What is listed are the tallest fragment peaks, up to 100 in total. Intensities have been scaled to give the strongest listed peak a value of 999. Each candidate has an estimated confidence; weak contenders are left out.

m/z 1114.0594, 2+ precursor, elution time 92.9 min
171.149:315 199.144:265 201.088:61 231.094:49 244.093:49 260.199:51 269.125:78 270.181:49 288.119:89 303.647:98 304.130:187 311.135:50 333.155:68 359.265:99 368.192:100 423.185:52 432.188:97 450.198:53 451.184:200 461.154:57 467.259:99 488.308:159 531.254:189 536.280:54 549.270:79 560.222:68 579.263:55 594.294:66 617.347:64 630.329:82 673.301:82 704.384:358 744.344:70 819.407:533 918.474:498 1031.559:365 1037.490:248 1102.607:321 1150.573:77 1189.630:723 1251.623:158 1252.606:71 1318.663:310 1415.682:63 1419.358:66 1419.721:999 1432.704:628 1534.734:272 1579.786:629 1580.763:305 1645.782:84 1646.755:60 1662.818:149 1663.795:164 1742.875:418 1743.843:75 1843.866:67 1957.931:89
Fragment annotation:
- y2 +IK, 260.199
- y3 +V, 359.265
- y4 +E, 488.308
- y5 +E, 617.347
- y6 +S, 704.384
- y7 +D, 819.407
- y8 +V, 918.474
- y9 +L, 1031.559
- y10 +A, 1102.607
- y11 +S, 1189.630
- y12 +E, 1318.663
- y13 +N, 1432.704
- y14 +F, 1579.786
- y15 +Y, 1742.875
- y16 +T, 1843.866
- y18 +GG, 1957.931
- b2 +VV, 199.144
- b3 +A, 270.181
- y13-NH3, 1415.682
- b6-H2O, 467.259
- b7-H2O, 630.329
- a2, 171.149
- internal NE, 244.093
- internal ESA, 288.119
- internal DSEE, 461.154
Match: VVAGGTYFNESALVDSEEVIK
Est. probability: 99%
Modified residues: none; Formula: C99H155N23O35; Calculated monoisotopic mass: 2226.1056 Da; Precursor mass error: -0.6 ppm; Share of listed intensity explained: 59%; Source protein: Acetate kinase (ackA, Q8DS57); Residues: 90-110; Taxon: Streptococcus mutans; Observed mass: 2226.104 Da; Order not shown by the fragments: I20-K21

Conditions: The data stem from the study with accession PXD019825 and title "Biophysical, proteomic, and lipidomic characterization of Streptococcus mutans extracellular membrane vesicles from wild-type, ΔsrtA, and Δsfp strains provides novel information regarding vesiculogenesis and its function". organism=Streptococcus mutans serotype C. enzyme=trypsin. Instrument | Q Exactive HF.